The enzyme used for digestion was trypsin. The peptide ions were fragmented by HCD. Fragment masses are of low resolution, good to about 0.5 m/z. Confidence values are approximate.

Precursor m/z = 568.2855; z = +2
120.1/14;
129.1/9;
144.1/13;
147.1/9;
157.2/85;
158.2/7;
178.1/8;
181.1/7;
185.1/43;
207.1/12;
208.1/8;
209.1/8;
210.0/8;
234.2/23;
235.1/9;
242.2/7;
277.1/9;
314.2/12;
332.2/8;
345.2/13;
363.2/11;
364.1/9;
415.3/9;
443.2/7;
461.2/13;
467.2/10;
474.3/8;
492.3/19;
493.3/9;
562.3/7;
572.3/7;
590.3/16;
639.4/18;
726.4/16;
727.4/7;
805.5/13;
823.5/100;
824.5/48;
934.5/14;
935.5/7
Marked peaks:
147.1 y(1)+ +K
234.2 y(2)+ +S
461.2 y(4)+ +LN
823.5 y(7)+ +DSC[+57.0215]
443.2 y(4)-H2O+
805.5 y(7)-H2O+
129.1 a(1)+ or y(1)-H2O+
824.5 y(7)+ M+1
Proposed peptides:
* RRDSC[+57.0215]LNSK (confidence 80%)
* PSFAAAPAMGSK isolated at M+1 (confidence 5%)
Another sequence also explains some of the peaks.